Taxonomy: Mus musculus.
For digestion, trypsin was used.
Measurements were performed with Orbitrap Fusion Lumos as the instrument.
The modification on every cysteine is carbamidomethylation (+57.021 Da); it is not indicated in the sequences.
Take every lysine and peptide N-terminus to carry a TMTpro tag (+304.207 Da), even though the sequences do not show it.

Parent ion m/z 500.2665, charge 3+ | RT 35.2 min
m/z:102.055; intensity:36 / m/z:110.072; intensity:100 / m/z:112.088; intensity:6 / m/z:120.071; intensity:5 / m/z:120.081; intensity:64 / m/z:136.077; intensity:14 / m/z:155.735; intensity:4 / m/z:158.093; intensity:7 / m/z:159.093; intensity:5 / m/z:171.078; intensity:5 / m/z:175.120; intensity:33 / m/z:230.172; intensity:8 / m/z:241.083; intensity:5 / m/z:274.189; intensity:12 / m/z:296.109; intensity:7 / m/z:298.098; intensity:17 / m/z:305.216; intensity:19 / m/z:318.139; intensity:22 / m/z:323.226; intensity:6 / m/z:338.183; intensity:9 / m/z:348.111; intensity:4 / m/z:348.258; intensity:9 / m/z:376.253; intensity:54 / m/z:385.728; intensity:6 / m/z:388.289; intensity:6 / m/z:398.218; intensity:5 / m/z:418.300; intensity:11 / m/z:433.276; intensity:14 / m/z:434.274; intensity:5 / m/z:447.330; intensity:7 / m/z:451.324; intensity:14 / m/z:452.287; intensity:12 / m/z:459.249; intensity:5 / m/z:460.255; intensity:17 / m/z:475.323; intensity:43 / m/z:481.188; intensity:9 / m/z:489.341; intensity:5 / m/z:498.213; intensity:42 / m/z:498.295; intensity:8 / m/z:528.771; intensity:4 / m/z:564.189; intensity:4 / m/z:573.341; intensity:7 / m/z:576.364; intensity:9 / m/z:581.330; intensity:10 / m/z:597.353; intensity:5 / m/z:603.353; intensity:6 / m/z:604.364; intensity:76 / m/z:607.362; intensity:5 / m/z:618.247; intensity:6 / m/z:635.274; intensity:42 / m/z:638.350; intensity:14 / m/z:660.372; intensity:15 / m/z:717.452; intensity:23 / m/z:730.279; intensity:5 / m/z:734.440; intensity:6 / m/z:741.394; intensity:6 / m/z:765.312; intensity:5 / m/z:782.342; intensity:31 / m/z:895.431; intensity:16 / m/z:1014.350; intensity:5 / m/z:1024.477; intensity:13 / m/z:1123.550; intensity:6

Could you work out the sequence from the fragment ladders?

A precursor at m/z 500.2665 with charge 3+ means a neutral mass of 1497.778 Da.

y-ion series, C-terminus onward, starting at 19.018 (water plus a proton):
y1 175.120: +156.102 = R
y2 338.183: +163.063 = Y
y3 498.213: +160.030 = C(+57.02)
y4 635.274: +137.061 = H
y5 782.342: +147.068 = F
y6 895.431: +113.089 = L/I
y7 1024.477: +129.046 = E
y8 1123.550: +99.073 = V
Last y ion to whole peptide (MH+): 375.23 = A with the terminal +304.21

b ions: N-terminus first, starting mass one proton (1.007):
b1 376.253: +375.246 = A with the terminal +304.21
b2 475.323: +99.070 = V
b3 604.364: +129.041 = E
b4 717.452: +113.088 = L/I

Assigned peptide AVELFHCYR, theoretical mass 1497.772 Da. Note that the steps do not separate L from I.

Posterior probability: 99%
Matched peaks:
- 110.072: immonium H
- 604.364: b3
- 120.081: immonium F
- 376.253: b1
- 475.323: b2
- 498.213: y3
- 635.274: y4
- 102.055: immonium E
- 175.120: y1
- 782.342: y5
- 717.452: b4
- 318.139: y4(2+)
- 305.216: tag ion
- 298.098: int(HC)
- 895.431: y6
- 136.077: immonium Y
- 1024.477: y7
- 481.188: y3-NH3
- 338.183: y2
- 348.258: a1
- 576.364: a3
- 158.093: y1-NH3
- 447.330: a2
- 618.247: y4-NH3
- 112.088: immonium R-NH3
- 1123.550: y8
- 765.312: y5-NH3
- 398.218: int(LFH)